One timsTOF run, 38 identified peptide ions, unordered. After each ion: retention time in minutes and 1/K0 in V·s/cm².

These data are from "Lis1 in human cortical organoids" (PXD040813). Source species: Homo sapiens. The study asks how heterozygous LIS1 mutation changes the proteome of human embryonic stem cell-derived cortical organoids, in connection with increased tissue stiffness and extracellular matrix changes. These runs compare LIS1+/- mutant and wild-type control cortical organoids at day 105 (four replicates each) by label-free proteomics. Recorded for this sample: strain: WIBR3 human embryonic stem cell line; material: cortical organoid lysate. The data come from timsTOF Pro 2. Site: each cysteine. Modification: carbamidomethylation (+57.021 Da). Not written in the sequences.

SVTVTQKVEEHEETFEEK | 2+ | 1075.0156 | 28.4 min | 1.184
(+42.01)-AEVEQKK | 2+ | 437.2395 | 4.2 min | 0.755
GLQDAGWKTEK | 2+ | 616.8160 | 16.9 min | 0.932
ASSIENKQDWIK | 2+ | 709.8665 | 24.3 min | 0.983
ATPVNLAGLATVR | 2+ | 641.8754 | 53.2 min | 0.931
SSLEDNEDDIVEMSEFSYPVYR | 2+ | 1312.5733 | 74.2 min | 1.260
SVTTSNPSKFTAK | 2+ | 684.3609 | 12.1 min | 0.958
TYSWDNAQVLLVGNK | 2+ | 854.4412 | 61.5 min | 1.044
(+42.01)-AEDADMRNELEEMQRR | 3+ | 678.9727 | 45.9 min | 0.886
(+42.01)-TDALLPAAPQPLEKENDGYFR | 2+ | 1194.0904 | 68.3 min | 1.227
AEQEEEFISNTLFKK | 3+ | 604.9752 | 53.1 min | 0.856
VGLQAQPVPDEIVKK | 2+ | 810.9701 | 39.0 min | 1.022
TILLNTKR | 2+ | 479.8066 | 13.6 min | 0.833
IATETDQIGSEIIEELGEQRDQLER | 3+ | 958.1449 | 74.6 min | 1.035
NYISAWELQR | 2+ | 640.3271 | 50.5 min | 0.903
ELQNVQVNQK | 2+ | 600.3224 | 14.7 min | 0.898
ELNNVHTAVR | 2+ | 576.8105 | 10.3 min | 0.877
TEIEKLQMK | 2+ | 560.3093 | 19.7 min | 0.859
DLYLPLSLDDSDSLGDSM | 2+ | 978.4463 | 98.2 min | 1.120
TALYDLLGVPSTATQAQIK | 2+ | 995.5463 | 71.0 min | 1.136
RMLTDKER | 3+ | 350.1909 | 3.4 min | 0.691
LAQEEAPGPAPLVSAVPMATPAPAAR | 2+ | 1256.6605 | 63.1 min | 1.260
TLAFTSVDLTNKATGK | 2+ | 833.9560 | 45.7 min | 1.095
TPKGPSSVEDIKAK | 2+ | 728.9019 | 12.6 min | 0.960
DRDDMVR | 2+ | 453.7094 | 4.2 min | 0.803
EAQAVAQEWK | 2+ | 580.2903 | 21.6 min | 0.875
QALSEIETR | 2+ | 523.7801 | 21.8 min | 0.861
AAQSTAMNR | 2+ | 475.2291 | 3.3 min | 0.766
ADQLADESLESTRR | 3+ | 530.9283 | 21.6 min | 0.792
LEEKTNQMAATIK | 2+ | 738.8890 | 18.9 min | 1.012
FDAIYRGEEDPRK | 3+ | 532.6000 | 22.2 min | 0.818
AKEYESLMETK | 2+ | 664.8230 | 22.4 min | 0.932
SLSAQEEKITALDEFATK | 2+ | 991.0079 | 53.1 min | 1.125
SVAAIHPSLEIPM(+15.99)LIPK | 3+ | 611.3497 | 65.7 min | 0.844
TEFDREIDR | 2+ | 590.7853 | 18.5 min | 0.865
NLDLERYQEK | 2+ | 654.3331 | 24.5 min | 0.938
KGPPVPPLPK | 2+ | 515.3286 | 26.4 min | 0.905
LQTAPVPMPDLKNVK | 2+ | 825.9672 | 48.7 min | 1.054